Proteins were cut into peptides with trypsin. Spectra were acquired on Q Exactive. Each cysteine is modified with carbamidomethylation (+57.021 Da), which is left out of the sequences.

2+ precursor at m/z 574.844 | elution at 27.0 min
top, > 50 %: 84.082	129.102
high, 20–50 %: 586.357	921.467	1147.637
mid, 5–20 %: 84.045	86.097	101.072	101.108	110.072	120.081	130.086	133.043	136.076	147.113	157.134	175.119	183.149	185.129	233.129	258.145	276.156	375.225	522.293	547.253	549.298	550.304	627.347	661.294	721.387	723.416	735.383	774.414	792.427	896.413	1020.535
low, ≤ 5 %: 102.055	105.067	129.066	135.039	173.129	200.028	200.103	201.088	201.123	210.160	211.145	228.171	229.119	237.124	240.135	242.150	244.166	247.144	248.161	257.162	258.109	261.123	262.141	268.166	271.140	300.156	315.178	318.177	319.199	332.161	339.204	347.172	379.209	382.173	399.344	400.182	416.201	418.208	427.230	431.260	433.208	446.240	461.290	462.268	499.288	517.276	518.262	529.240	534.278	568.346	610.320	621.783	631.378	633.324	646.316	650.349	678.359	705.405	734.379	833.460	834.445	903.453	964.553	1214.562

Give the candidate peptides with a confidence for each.
AIIQHPGIATK
Confidence in the match: 99%

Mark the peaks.
147.113	y1
248.161	y2
319.199	y3
586.357	y6
723.416	y7
964.553	y9
185.129	b2
129.102	y1-H2O
130.086	y1-NH3
568.346	y6-H2O
705.405	y7-H2O
833.460	y8-H2O
834.445	y8-NH3
157.134	a2
84.045	imm. Q-NH3
84.082	imm. K-NH3
86.097	imm. L/I
101.072	imm. Q
101.108	imm. K
110.072	imm. H
Probably mixed in: KVEAAQFVEK (2+, m/z 574.82): b2 228.171, y2 276.156, y3 375.225, b5 499.288, y4 522.293, b6 627.347, y5 650.349, y6 721.387, b7 774.414, y7 792.427, y8 921.467, y9 1020.535